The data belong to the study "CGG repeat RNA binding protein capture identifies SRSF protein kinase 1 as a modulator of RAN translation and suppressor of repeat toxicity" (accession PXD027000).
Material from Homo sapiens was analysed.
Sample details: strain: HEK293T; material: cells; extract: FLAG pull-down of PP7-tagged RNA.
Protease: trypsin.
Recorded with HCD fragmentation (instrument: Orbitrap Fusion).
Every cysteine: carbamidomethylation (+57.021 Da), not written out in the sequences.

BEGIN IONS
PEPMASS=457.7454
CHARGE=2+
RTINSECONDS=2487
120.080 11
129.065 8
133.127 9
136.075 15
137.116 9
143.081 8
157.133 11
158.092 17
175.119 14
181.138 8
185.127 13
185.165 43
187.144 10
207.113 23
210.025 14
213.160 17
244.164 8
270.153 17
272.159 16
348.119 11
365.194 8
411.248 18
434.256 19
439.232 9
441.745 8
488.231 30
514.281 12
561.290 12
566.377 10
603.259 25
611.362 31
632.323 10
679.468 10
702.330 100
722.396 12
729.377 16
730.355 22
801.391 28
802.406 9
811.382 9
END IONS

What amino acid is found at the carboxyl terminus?
Arginine (R).

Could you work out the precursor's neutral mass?
913.476 Da, calculated as (m/z − 1.00728) × 2.

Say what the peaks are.
y1 (185.127), y2 (272.159), y4 (488.231), y5 (603.259), y6 (702.330), y7 (801.391), b2 (213.160), b5 (514.281), b7 (730.355), a2 (185.165)

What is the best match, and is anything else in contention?
1) IVVDSESR[+10.0083] [99%]

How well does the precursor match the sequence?
Theoretical m/z 457.7445; mass error +2.0 ppm.

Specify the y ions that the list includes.
y1, y2, y4, y5, y6 and y7.

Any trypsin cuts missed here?
There are none.